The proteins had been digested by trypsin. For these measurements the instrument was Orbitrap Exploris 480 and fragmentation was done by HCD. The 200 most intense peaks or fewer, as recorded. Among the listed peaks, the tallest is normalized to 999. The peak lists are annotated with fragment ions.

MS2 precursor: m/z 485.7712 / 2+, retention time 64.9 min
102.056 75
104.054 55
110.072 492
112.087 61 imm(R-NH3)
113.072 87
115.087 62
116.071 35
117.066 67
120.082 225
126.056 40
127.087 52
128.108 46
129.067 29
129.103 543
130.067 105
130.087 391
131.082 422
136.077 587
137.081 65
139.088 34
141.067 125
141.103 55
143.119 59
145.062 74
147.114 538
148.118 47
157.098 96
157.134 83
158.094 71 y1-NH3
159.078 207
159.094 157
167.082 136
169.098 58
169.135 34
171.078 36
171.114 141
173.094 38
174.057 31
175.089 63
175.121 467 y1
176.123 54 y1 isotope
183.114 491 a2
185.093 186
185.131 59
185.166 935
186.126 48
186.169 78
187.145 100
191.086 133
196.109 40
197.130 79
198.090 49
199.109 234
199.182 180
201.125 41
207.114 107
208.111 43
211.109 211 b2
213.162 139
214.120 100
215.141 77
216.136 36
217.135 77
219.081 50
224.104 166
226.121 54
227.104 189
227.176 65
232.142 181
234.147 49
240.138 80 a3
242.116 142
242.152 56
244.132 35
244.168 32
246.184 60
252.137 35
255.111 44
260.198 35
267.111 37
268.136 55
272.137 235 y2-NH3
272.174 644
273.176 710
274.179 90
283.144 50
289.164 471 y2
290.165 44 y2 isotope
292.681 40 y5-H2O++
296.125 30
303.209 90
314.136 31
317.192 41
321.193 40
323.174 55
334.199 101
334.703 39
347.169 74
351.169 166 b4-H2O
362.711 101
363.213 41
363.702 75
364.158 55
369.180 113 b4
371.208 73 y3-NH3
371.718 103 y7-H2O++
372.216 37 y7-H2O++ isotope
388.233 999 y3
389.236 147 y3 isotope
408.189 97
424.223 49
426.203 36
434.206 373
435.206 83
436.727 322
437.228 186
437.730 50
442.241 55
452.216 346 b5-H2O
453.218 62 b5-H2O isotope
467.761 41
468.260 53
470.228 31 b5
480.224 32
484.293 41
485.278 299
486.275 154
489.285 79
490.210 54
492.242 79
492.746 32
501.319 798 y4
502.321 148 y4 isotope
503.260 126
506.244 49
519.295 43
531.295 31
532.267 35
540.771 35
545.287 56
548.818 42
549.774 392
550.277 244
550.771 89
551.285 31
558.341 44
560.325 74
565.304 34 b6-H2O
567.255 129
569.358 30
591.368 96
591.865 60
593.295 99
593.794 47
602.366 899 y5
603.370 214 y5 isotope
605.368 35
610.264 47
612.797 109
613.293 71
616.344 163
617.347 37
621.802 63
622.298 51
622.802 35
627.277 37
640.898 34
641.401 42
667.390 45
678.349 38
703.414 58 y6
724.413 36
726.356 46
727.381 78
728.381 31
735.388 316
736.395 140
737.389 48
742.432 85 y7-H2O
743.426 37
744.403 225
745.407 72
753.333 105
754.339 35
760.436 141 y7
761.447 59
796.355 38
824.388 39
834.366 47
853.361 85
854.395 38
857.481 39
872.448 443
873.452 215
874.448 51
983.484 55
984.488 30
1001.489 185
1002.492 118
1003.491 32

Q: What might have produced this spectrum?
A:
1. (-17.03)-QVGTTLVNR (prob. 99%)

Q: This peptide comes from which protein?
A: Small ribosomal subunit protein eS1 (Q64FN2), residues 43 to 51.